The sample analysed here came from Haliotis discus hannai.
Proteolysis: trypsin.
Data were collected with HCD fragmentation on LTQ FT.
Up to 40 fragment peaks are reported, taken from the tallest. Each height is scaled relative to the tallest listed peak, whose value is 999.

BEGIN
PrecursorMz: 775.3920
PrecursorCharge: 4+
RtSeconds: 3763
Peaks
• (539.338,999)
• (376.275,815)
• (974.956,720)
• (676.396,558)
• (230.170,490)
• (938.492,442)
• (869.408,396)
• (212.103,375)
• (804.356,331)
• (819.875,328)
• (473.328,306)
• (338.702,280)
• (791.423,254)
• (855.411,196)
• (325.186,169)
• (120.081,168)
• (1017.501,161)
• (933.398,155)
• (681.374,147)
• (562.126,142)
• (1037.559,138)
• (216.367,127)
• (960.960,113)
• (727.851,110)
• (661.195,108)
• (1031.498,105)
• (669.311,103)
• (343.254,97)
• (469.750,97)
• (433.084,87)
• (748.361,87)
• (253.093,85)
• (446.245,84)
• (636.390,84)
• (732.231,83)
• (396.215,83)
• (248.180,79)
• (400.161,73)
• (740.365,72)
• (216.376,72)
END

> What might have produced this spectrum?
[+229.1629]-SENEDEFTRVN[+0.9840]SVPNIVFDHYK[+229.1629]
Match probability: 0.95

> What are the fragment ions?
120.081 F immonium, 212.103 internal PN, 230.170 tag ion, 253.093 internal DH, 325.186 internal PNI, 338.702 y3^2+, 376.275 y1, 396.215 y4^2+, 400.161 internal FDH, 446.245 b2, 469.750 y5^2+, 539.338 y2, 669.311 b9^2+, 676.396 y3, 681.374 y9^2+, 791.423 y4, 804.356 b5, 819.875 b12^2+, 869.408 b13^2+, 933.398 b6, 938.492 y5, 974.956 b15^2+, 1031.498 b16^2+, 1037.559 y6

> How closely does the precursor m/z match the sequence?
Calculated m/z 775.3922 implies an error of -0.3 ppm.

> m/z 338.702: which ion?
Peak at m/z 338.702, assigned y3^2+: the last 3 residues (HYK), charge 2+.